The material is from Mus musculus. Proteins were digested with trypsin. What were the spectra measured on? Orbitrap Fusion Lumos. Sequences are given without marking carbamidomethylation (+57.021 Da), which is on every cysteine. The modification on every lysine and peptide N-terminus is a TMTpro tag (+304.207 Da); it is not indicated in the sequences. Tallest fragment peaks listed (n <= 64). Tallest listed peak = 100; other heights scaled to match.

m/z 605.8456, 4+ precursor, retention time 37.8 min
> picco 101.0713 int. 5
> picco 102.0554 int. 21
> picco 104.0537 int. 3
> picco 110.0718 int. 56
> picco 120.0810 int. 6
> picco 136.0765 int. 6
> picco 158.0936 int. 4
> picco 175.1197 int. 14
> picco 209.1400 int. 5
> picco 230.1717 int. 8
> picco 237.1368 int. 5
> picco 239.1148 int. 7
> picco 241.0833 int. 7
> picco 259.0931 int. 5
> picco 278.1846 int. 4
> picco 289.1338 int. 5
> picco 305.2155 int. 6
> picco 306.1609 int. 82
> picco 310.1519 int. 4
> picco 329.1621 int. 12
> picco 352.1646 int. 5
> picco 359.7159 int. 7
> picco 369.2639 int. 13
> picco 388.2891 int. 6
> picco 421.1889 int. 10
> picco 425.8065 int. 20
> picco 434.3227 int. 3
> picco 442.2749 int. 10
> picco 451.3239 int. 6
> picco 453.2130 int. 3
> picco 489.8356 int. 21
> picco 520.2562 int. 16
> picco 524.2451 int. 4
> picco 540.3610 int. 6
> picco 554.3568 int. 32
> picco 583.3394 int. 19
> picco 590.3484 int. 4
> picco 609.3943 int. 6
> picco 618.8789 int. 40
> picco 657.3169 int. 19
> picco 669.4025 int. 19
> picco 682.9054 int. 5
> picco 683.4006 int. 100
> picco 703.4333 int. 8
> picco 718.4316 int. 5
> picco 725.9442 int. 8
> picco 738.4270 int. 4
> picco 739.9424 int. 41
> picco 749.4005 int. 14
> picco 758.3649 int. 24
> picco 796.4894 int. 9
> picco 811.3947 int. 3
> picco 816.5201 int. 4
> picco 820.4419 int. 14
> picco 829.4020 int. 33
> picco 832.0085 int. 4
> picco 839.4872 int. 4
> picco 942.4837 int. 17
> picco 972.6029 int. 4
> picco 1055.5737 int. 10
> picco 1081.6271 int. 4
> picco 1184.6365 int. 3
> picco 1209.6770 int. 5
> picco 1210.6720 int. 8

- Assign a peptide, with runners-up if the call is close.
  KLQEEELLATHVDMR
Conf.: 0.99
Not ruled out: none found

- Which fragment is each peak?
  m/z 101.0713: immonium Q
m/z 102.0554: immonium E
m/z 104.0537: immonium M
m/z 110.0718: immonium H
m/z 158.0936: y1-NH3
m/z 175.1197: y1
m/z 209.1400: int. HV-CO
m/z 237.1368: int. HV
m/z 239.1148: int. TH
m/z 241.0833: int. EE-H2O
m/z 259.0931: int. EE
m/z 289.1338: y2-NH3
m/z 305.2155: tag ion
m/z 306.1609: y2
m/z 310.1519: int. ATH
m/z 329.1621: y5^2
m/z 352.1646: int. HVD
m/z 369.2639: b1^2
m/z 421.1889: y3
m/z 425.8065: b2^2
m/z 453.2130: int. THVD
m/z 489.8356: b3^2
m/z 520.2562: y4
m/z 554.3568: b4^2
m/z 618.8789: b5^2
m/z 657.3169: y5
m/z 683.4006: b6^2
m/z 739.9424: b7^2
m/z 758.3649: y6
m/z 796.4894: b8^2
m/z 811.3947: y7-H2O
m/z 829.4020: y7
m/z 832.0085: b9^2
m/z 942.4837: y8
m/z 1055.5737: y9

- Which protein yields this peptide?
  Coiled-coil domain-containing protein 50 (Ccdc50, Q810U5), residues 181 to 195.

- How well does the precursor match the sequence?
  The calculated m/z comes out at 605.8420, for an error of +5.9 ppm.